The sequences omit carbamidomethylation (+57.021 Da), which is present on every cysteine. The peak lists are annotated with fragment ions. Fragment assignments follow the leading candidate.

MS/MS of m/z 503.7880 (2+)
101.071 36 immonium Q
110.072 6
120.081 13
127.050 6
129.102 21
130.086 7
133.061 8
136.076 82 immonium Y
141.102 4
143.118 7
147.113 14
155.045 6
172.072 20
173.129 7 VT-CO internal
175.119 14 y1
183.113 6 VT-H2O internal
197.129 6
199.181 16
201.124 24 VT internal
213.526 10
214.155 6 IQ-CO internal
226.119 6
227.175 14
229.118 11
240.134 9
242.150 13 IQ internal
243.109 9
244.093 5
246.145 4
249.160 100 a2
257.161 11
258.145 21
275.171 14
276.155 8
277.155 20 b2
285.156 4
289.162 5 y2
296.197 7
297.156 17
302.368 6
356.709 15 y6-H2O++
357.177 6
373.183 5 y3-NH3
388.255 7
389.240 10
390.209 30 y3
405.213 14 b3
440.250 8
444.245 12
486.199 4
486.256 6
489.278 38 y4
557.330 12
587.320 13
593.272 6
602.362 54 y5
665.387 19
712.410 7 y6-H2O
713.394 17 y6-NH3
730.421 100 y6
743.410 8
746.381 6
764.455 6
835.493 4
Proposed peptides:
* YIQLVTNR (0.99)
PTMs: none | Molecular formula: C45H75N13O13 | Calculated monoisotopic mass: 1005.5607 Da | Precursor mass error: +0.7 ppm | Explained intensity: 59% | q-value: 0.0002 | Specificity: one end was not made by the enzyme

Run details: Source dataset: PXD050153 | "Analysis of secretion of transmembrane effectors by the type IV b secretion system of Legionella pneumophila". organism=Legionella pneumophila. The protease used was trypsin. Data were collected with HCD fragmentation on Q Exactive.